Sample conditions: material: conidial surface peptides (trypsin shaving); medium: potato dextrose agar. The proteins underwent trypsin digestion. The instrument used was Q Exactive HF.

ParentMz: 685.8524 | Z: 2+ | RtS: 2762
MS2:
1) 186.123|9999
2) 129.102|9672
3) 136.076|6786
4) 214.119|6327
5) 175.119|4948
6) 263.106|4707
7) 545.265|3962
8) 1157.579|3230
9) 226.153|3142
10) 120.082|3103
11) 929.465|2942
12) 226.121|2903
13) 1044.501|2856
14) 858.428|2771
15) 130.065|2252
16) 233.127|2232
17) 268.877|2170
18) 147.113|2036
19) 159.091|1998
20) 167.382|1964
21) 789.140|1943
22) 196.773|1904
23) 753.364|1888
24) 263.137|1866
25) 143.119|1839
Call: NVLDAAELPSADR
Chance of being right: 99%
Mods: none
Formula: C57H95N17O22
Monoisotopic mass: 1369.6838 Da
Precursor error: +4.7 ppm
Bond coverage: 6 of 12
Neutral mass: 1369.690 Da
Peptide ends: one end was not made by the enzyme
Residues whose order the peaks leave open: N1-V2, A6-L8, P9-D12
Peak identities: 175.119 y1, 545.265 y5, 858.428 y8, 929.465 y9, 1044.501 y10, 1157.579 y11, 214.119 b2, 186.123 a2